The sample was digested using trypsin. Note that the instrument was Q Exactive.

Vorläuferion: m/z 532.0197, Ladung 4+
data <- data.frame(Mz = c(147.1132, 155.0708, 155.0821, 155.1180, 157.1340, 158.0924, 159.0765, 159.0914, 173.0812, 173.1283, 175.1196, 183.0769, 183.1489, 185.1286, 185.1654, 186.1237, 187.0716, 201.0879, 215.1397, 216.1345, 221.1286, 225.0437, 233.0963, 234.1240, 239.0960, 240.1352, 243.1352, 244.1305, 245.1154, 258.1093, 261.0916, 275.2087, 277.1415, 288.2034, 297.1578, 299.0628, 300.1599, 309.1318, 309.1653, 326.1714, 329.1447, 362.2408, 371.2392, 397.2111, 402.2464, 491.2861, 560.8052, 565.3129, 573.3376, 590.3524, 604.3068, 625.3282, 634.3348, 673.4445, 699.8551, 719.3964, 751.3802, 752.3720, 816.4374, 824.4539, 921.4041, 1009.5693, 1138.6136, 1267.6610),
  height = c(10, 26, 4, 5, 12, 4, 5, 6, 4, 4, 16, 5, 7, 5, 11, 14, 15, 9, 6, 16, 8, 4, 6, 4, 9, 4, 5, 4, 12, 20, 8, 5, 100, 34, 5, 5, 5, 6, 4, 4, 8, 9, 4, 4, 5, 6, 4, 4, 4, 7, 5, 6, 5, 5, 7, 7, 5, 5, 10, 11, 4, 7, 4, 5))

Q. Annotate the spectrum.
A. 147.1132 y1, 275.2087 y2, 362.2408 y3, 491.2861 y4, 590.3524 y5, 824.4539 y7, 1009.5693 y9, 1138.6136 y10, 1267.6610 y11, 634.3348 y11²⁺, 699.8551 y12²⁺, 258.1093 b3, 329.1447 b4, 560.8052 y10-H2O²⁺, 625.3282 y11-H2O²⁺

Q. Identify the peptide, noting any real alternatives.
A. AGEALEGVMEEGKSFVESKK, 99%